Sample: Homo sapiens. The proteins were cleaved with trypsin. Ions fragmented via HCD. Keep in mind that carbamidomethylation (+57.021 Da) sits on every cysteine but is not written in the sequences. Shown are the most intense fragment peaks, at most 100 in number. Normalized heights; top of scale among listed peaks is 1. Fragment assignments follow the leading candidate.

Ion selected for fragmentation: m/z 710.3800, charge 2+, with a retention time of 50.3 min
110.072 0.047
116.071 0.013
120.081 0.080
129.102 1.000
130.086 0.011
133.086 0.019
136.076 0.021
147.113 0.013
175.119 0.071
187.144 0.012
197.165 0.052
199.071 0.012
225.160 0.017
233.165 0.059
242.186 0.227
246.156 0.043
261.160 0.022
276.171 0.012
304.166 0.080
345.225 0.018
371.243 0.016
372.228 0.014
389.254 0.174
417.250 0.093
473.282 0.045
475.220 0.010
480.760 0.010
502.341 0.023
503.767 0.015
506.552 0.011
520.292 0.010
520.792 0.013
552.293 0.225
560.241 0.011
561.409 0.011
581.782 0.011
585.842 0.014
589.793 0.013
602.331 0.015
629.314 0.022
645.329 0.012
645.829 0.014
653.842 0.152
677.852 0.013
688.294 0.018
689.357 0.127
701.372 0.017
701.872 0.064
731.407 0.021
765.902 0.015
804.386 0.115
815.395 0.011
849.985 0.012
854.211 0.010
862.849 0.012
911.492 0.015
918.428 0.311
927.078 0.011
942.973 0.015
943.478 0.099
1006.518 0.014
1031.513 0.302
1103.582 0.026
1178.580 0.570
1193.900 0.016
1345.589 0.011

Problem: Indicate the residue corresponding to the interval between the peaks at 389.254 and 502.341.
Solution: The residue matching the gap of 113.087 is leucine or isoleucine (L/I), residue mass 113.084.

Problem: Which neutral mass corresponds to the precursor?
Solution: Mass (neutral) 1418.745 Da, computed as (m/z − 1.00728) × 2.

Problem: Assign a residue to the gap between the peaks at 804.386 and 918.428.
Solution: The observed gap, 114.042, agrees with the residue mass of asparagine (N), 114.043.

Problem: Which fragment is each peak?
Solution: 175.119: y1, 246.156: y2, 345.225: y3, 473.282: y4, 602.331: y5, 689.357: y6, 804.386: y7, 918.428: y8, 1031.513: y9, 1178.580: y10, 589.793: y10(2+), 653.842: y11(2+), 242.186: b2, 389.254: b3, 502.341: b4, 731.407: b6, 645.329: y11-NH3(2+), 225.160: b2-NH3, 371.243: b3-H2O, 372.228: b3-NH3, 701.372: precursor-H2O(2+), 701.872: precursor-NH3(2+), 233.165: internal FL-CO, 261.160: internal FL, 276.171: internal KF, 120.081: F immonium, 645.829: y11-NH3(2+)+i

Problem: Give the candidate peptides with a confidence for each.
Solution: LKFLNDSEQVAR [0.90]

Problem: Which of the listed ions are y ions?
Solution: y1, y2, y3, y4, y5, y6, y7, y8, y9, y10 and y11.

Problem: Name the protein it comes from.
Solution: Transmembrane and ubiquitin-like domain-containing protein 1 (TMUB1, Q9BVT8), residues 107 to 118.

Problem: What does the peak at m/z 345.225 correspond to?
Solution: The ion at m/z 345.225 is y3, corresponding to the last 3 residues (VAR), charge 1+.

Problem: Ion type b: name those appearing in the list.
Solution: b2, b3, b4 and b6.